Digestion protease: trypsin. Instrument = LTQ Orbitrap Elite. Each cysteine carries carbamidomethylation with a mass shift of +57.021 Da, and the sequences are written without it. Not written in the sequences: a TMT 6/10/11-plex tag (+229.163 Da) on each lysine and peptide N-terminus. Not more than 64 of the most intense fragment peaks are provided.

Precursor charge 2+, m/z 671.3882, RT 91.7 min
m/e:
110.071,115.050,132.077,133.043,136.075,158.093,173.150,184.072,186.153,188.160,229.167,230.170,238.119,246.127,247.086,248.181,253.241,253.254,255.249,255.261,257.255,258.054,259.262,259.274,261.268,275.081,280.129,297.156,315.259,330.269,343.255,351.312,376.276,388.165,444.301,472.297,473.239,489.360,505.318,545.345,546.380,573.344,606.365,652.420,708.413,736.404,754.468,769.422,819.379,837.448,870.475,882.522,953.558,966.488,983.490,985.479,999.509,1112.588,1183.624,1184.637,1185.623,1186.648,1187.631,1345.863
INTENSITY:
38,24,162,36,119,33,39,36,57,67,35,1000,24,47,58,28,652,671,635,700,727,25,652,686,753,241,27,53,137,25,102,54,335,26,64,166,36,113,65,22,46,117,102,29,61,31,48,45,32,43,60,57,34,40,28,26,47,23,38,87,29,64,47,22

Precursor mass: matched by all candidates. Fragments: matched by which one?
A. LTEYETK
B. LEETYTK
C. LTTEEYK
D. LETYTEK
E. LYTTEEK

The answer is D. Matched b and y ions per candidate: 9 for A, 6 for B, 6 for C, 12 for D and 7 for E.

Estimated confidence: near certain
Fragment assignments: 376.276 y(1), 505.318 y(2), 606.365 y(3), 769.422 y(4), 870.475 y(5), 999.509 y(6), 343.255 b(1), 472.297 b(2), 573.344 b(3), 736.404 b(4), 837.448 b(5), 966.488 b(6), 315.259 a(1), 444.301 a(2), 545.345 a(3), 708.413 a(4), 136.075 immonium Y, 230.170 whole tag